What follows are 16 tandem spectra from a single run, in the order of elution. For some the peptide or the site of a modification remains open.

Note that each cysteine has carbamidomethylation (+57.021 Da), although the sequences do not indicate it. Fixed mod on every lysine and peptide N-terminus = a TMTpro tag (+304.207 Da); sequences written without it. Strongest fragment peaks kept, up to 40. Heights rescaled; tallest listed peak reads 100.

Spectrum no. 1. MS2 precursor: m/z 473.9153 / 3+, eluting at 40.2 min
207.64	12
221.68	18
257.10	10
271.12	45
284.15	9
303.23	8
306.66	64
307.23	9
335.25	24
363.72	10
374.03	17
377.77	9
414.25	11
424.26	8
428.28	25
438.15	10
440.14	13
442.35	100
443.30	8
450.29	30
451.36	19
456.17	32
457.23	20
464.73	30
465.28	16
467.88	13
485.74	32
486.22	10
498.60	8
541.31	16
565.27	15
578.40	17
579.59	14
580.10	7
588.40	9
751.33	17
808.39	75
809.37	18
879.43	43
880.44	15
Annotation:
303.23	y3+ +GAR
450.29	y4+ +F
565.27	y5+ +D
751.33	y7+ +GE
808.39	y8+ +G
879.43	y9+ +A
440.14	y9++
442.35	b1+ +H
221.68	b1++
541.31	b2+ +V
271.12	b2++
306.66	b3++ +A
335.25	b4++ +G
363.72	b5++ +G
428.28	b6++ +E
485.74	b7++ +D
414.25	a1+
443.30	b1+ iso1
809.37	y8+ iso1
880.44	y9+ iso1
Proposed sequence: HVAGGEDFGAR (prob. 0.99)
Calculated mass: 1418.7227 Da
Residues the ladder does not order: G9-R11

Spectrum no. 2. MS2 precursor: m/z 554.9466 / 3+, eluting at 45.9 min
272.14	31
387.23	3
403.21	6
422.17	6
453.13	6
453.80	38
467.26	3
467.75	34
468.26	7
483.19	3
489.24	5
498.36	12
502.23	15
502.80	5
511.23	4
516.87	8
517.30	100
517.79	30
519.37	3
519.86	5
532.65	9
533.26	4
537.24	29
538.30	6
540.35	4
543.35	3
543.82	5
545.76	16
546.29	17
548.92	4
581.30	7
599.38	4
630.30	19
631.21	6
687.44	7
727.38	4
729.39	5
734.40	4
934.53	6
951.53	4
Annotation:
272.14	y2+ +PR
387.23	y3+ +D
502.23	y4+ +D
630.30	y6+ +AG
729.39	y7+ +V
734.40	b5+
934.53	b7+ +AE
467.75	b7++
517.30	b8++ +V
581.30	b10++ +AG
543.82	b9-H2O++
687.44	b12-H2O++
631.21	y6+ iso1
Proposed sequence: GEATAAEVAGDDPR (prob. 0.90)
Calculated mass: 1661.8181 Da
Residues the ladder does not order: G1-A5, A6-E7, A9-G10, P13-R14

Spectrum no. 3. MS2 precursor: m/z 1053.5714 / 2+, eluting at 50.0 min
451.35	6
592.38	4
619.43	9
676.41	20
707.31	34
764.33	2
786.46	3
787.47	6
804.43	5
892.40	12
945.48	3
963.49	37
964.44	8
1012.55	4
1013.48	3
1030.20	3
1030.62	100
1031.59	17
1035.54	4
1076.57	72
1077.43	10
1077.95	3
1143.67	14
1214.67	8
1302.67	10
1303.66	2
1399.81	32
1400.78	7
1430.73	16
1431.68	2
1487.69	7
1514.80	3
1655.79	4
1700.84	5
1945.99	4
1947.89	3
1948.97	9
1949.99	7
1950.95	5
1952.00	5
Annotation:
451.35	y1+ +K
619.43	y3+ +PA
676.41	y4+ +G
804.43	y5+ +Q
1030.62	y7+ +PE
1143.67	y8+ +L
1214.67	y9+ +A
1399.81	y11+ +GQ
1514.80	y12+ +D
1700.84	y14+ +GE
592.38	b3+ +TGE
707.31	b4+ +D
764.33	b5+ +G
892.40	b6+ +Q
963.49	b7+ +A
1076.57	b8+ +L
1302.67	b10+ +PE
1430.73	b11+ +Q
1487.69	b12+ +G
1655.79	b14+ +PA
786.46	y5-H2O+
787.47	y5-NH3+
1012.55	y7-H2O+
945.48	b7-H2O+
964.44	b7+ iso1
1031.59	y7+ iso1
1077.43	b8+ iso1
1303.66	b10+ iso1
1400.78	y11+ iso1
1431.68	b11+ iso1
Proposed sequence: TGEDGQALPEQGPAK (prob. 0.99)
Calculated mass: 2105.1250 Da
Residues the ladder does not order: G2-E3, P9-E10, P13-A14

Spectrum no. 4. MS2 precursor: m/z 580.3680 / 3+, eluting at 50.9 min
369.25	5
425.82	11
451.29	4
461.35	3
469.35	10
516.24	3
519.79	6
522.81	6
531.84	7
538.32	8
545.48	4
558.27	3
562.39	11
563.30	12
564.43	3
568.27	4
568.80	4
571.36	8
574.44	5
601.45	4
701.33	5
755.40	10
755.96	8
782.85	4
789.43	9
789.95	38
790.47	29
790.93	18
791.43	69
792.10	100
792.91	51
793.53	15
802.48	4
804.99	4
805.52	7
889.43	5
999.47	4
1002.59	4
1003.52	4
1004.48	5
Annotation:
451.29	y1+ +K
538.32	y2+ +S
701.33	y3+ +Y
802.48	y4+ +T
889.43	y5+ +S
1002.59	y6+ +I
369.25	b1++ +K
425.82	b2++ +I
469.35	b3++ +S
519.79	b4++ +T
601.45	b5++ +Y
Proposed sequence: KISTYSK (prob. 0.90)
Calculated mass: 1738.0811 Da
Residues the ladder does not order: none

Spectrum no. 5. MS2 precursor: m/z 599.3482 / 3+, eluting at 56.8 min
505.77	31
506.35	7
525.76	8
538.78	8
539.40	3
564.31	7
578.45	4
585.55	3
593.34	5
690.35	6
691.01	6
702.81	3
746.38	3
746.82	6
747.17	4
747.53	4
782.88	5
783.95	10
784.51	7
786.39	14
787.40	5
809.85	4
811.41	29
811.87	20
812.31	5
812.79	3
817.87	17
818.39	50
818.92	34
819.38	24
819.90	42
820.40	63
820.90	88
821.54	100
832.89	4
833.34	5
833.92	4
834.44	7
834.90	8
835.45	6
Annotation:
786.39	y7+
578.45	b2+ +SW
505.77	b3++ +K
811.41	b9++
787.40	y7+ iso1
Proposed sequence: SWKPSGQLER (prob. 0.90)
Calculated mass: 1795.0238 Da
Residues the ladder does not order: S1-W2, P4-E9

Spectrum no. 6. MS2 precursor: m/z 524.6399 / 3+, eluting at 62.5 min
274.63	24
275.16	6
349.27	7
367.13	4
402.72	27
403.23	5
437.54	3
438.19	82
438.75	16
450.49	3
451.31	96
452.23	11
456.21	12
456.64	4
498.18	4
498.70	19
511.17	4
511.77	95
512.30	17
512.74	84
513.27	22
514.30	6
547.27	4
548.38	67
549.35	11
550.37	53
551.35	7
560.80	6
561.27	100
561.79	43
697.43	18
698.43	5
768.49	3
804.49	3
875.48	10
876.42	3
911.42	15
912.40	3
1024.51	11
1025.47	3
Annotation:
451.31	y1+ +K
550.37	y2+ +V
697.43	y3+ +F
349.27	y3++
768.49	y4+ +A
456.21	y6++ +AA
367.13	b5++
804.49	b6+ +A
402.72	b6++
875.48	b7+ +A
438.19	b7++
511.77	b8++ +F
561.27	b9++ +V
452.23	y1+ iso1
551.35	y2+ iso1
698.43	y3+ iso1
876.42	b7+ iso1
Proposed sequence: NGDAAAAFVK (prob. 0.95)
Calculated mass: 1570.8964 Da
Residues the ladder does not order: N1-A4

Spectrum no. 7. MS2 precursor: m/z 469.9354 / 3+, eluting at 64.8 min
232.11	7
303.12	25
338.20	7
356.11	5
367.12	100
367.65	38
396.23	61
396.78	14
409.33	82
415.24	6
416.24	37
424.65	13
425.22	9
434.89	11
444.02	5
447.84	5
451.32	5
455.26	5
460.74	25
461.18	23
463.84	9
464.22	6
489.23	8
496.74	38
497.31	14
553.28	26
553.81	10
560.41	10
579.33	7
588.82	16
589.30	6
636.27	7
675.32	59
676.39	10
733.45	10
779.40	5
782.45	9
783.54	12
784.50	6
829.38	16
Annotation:
232.11	y2+ +GR
303.12	y3+ +A
416.24	y4+ +L
579.33	y5+ +Y
636.27	y6+ +G
733.45	y7+ +P
367.12	y7++
424.65	y8++ +D
489.23	b2+ +AL
560.41	b3+ +A
675.32	b4+ +D
829.38	b6+ +PG
415.24	b6++
496.74	b7++ +Y
553.28	b8++ +L
588.82	b9++ +A
451.32	y9-H2O++
461.18	a2+
464.22	p-H2O+++
676.39	b4+ iso1
Proposed sequence: ALADPGYLAGR (prob. 0.99)
Calculated mass: 1406.7843 Da
Residues the ladder does not order: A1-L2, G10-R11

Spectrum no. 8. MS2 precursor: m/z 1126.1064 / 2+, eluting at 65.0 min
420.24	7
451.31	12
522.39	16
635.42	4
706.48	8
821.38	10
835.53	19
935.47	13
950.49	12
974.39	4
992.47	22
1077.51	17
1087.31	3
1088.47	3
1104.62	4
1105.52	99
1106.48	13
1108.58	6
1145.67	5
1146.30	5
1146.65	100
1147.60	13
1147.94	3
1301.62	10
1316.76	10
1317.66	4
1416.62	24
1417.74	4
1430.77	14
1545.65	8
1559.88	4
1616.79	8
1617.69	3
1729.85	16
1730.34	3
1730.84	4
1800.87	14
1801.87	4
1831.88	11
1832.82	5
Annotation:
451.31	y1+ +K
522.39	y2+ +A
635.42	y3+ +I
706.48	y4+ +A
835.53	y5+ +E
950.49	y6+ +D
1146.65	y8+ +PV
1316.76	y10+ +GI
1430.77	y11+ +N
1559.88	y12+ +E
1831.88	y15+ +GSQ
420.24	b1+ +D
821.38	b5+
935.47	b6+ +N
992.47	b7+ +G
1105.52	b8+ +I
1301.62	b10+ +PV
1416.62	b11+ +D
1545.65	b12+ +E
1616.79	b13+ +A
1729.85	b14+ +I
1800.87	b15+ +A
974.39	b7-H2O+
1088.47	b8-NH3+
1077.51	a8+
1106.48	b8+ iso1
1147.60	y8+ iso1
1317.66	y10+ iso1
1417.74	b11+ iso1
1617.69	b13+ iso1
1801.87	b15+ iso1
1832.82	y15+ iso1
Proposed sequence: DGSQENGIPVDEAIAK (prob. 0.99)
Calculated mass: 2250.1989 Da
Residues the ladder does not order: G2-Q4, P9-V10

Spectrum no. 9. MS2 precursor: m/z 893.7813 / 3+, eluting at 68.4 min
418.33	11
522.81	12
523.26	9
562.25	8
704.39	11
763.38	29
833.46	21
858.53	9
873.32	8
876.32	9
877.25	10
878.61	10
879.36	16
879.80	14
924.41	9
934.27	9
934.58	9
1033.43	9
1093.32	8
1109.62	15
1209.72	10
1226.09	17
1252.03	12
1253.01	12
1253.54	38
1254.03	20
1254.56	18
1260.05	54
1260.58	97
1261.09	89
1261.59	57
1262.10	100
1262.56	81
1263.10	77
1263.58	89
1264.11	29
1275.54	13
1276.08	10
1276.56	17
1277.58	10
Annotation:
924.41	y15++
704.39	b4+
833.46	b5+ +E
1209.72	b8+ +QTF
1253.54	b19++
562.25	y4-NH3+
1033.43	y9-NH3+
Proposed sequence: GTLQEQTFYEQVGGEETFRR (prob. 0.60)

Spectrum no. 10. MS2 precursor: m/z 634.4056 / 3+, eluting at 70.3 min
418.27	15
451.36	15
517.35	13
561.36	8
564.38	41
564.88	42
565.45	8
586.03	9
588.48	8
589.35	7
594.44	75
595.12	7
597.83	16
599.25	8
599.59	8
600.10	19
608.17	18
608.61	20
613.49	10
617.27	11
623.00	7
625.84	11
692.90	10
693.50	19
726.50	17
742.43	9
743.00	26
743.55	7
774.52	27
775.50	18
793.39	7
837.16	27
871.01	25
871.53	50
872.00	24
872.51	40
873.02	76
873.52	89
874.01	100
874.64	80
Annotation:
451.36	y1+ +K
564.38	y4++ +PFK
692.90	y7++ +AGE
742.43	y8++ +V
418.27	b1+ +L
517.35	b2+ +V
588.48	b3+ +A
774.52	b5+ +GE
871.53	b6+ +P
Proposed sequence: LVAGEPFKK (prob. 0.90)
Calculated mass: 1900.1968 Da
Residues the ladder does not order: G4-E5, F7-K8

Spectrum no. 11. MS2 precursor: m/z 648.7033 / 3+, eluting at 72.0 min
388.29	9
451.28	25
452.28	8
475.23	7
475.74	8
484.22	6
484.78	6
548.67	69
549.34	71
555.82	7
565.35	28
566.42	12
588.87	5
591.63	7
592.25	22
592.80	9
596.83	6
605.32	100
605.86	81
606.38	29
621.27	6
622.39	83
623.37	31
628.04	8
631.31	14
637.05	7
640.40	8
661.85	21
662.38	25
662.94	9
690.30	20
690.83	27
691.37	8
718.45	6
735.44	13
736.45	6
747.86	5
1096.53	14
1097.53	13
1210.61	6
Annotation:
451.28	y1+ +K
565.35	y2+ +N
622.39	y3+ +G
735.44	y4+ +L
621.27	y8++
484.22	b6++
1096.53	b7+ +E
548.67	b7++
605.32	b8++ +I
661.85	b9++ +L
690.83	b10++ +G
747.86	b11++ +N
718.45	y4-NH3+
475.23	b6-H2O++
452.28	y1+ iso1
566.42	y2+ iso1
623.37	y3+ iso1
736.45	y4+ iso1
Proposed sequence: ATPETYEILGNK (prob. 0.99)
Calculated mass: 1943.0861 Da
Residues the ladder does not order: A1-E4, T5-Y6

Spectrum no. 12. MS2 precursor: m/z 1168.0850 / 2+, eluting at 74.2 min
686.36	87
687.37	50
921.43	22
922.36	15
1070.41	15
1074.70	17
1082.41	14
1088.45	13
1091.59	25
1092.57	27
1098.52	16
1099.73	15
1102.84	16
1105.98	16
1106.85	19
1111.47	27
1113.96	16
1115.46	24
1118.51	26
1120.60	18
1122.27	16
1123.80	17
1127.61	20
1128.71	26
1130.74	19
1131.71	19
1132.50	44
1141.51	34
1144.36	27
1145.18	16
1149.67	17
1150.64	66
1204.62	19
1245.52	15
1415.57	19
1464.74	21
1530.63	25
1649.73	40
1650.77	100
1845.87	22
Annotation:
686.36	y6+
1131.71	y11+
921.43	b6+
1091.59	b8+ +AV
1204.62	b9+ +L
1649.73	b14+
687.37	y6+ iso1
922.36	b6+ iso1
Proposed sequence: ADLSDDAVLGSDADPAELTR (prob. 0.90)
Calculated mass: 2334.1512 Da
Residues the ladder does not order: A1-D6, A7-V8, G10-D14, P15-R20

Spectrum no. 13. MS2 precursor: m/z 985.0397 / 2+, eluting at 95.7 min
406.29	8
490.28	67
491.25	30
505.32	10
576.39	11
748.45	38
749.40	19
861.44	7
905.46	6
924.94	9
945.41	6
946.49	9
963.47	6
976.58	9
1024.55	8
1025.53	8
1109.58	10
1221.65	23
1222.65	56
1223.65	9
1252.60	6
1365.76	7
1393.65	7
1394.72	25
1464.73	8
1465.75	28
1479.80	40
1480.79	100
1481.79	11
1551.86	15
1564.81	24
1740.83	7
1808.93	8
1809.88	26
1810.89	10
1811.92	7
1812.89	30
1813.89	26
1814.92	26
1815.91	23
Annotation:
490.28	y4+
945.41	y9+
1221.65	y11+ +LY
1393.65	y13+ +GD
1464.73	y14+ +A
406.29	b1+ +T
505.32	b2+ +V
576.39	b3+ +A
748.45	b5+ +GD
861.44	b6+ +L
1024.55	b7+ +Y
1479.80	b12+
491.25	y4+ iso1
749.40	b5+ iso1
Proposed sequence: TVAGDLYGGLLDAPFR (prob. 0.90)
Calculated mass: 1968.0641 Da
Residues the ladder does not order: G4-D5, G8-D12, A13-R16

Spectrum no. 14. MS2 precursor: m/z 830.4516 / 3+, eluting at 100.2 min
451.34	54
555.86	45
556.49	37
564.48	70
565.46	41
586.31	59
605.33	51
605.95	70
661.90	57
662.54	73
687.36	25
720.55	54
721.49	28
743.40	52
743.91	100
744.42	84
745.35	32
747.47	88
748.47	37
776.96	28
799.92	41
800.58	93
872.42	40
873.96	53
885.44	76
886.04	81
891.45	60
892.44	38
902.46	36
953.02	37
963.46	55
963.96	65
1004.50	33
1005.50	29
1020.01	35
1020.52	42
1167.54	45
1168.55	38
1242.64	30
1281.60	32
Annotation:
586.31	y5+
687.36	y6+ +T
744.42	y7+ +G
891.45	y8+ +F
1004.50	y9+ +L
1167.54	y10+ +Y
872.42	y15++
747.47	b4+
555.86	b7++ +PEH
605.33	b8++ +V
661.90	b9++ +L
743.91	b10++ +Y
799.92	b11++ +L
873.96	b12++ +F
902.46	b13++ +G
953.02	b14++ +T
745.35	y7+ iso1
748.47	b4+ iso1
892.44	y8+ iso1
1168.55	y10+ iso1
Proposed sequence: ITLDPEHVLYLFGTPGQER (prob. 0.99)
Calculated mass: 2488.3287 Da
Residues the ladder does not order: I1-D4, P5-H7, P15-R19

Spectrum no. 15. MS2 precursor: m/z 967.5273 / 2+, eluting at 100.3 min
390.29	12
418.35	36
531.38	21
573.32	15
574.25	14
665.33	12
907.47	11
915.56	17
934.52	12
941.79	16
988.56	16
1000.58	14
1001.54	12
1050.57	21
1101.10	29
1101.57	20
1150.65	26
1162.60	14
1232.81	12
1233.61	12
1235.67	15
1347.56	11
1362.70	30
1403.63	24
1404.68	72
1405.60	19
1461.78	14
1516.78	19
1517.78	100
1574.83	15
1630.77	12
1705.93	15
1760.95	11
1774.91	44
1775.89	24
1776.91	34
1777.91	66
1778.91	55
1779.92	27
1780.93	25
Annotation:
573.32	y4+
1000.58	y8+
1403.63	y12+
1516.78	y13+ +L
418.35	b1+ +L
531.38	b2+ +L
934.52	b6+
390.29	a1+
Proposed sequence: LLGGCENLAEVLWR (prob. 0.90)
Calculated mass: 1933.0416 Da
Residues the ladder does not order: G3-E6, N7-E10, V11-R14

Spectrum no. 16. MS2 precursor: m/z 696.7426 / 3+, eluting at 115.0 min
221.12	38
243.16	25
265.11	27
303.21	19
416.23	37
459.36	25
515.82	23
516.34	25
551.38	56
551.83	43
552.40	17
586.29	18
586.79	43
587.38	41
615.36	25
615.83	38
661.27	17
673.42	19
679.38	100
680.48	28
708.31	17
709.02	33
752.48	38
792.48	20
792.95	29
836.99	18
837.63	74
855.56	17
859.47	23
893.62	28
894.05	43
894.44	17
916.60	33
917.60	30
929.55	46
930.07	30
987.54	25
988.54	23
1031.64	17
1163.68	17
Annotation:
303.21	y3+ +AGR
416.23	y4+ +L
673.42	y7+ +SVA
859.47	y8+ +W
916.60	y9+ +G
987.54	y10+ +A
515.82	b7++
615.83	b10++ +AAG
708.31	b11++ +W
836.99	b14++ +SVA
893.62	b15++ +L
792.48	b13-H2O++
586.29	y6+ or y12++
Proposed sequence: SVALELLAAGWSVALAGR (prob. 0.90)
Calculated mass: 2087.2064 Da
Residues the ladder does not order: S1-L7, S12-A14, A16-R18

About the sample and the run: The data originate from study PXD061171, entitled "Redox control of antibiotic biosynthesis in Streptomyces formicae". Sample source (organism): Streptomyces formicae. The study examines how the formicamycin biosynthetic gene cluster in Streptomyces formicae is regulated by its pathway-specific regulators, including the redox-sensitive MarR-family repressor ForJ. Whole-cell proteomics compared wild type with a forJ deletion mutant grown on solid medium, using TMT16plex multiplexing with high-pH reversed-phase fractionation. Digestion protease: trypsin. Acquisition: CID on Orbitrap Eclipse. Expect fragment mass errors of up to 0.5 m/z.